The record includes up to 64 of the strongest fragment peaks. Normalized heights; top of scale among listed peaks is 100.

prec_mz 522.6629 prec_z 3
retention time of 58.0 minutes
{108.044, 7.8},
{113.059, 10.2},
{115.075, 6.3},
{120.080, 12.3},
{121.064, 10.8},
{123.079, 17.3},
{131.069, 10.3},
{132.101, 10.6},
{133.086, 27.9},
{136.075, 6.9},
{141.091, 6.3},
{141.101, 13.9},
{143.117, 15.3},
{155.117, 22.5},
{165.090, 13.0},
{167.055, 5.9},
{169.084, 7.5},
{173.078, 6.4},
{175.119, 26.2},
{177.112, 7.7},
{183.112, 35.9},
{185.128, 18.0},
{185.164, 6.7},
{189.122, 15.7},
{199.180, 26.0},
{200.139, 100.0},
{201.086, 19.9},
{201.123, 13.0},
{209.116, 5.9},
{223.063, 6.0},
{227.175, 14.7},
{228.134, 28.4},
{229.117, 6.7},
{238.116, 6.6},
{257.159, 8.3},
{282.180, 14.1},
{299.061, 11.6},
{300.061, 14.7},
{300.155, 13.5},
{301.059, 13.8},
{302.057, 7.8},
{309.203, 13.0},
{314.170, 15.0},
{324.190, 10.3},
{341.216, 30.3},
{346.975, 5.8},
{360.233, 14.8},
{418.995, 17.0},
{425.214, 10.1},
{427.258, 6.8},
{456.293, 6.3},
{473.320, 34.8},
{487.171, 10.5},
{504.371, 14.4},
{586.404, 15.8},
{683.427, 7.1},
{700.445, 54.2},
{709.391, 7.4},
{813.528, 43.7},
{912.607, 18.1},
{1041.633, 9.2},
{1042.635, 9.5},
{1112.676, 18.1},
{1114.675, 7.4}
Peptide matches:
1. NLLLAEVINIIK(cam)R, high
Chemical formula: C71H128N20O19; Theoretical neutral mass: 1564.9665 Da; Cleavages seen: 11 of 12; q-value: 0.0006; Observed mass: 1564.967 Da
Matched peaks: y(1) (175.119); int(LA) (185.128); int(LL-CO) (199.180); a(2) (200.139); int(AE) (201.086); int(EV-CO) (201.123); int(LL) (227.175); b(2) (228.134); int(EV) (229.117); int(AEV) (300.155); int(LAE) (314.170); b(3)-NH3 (324.190); b(3) (341.216); y(2) (360.233); y(3)-NH3 (456.293); y(3) (473.320); y(4) (586.404); y(5)-NH3 (683.427); y(5) (700.445); y(6) (813.528); y(7) (912.607); y(8) (1041.633); y(8) iso1 (1042.635); y(9) (1112.676)

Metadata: Sample conditions: genotype: wild type. Cleavage enzyme: trypsin. These are HCD spectra.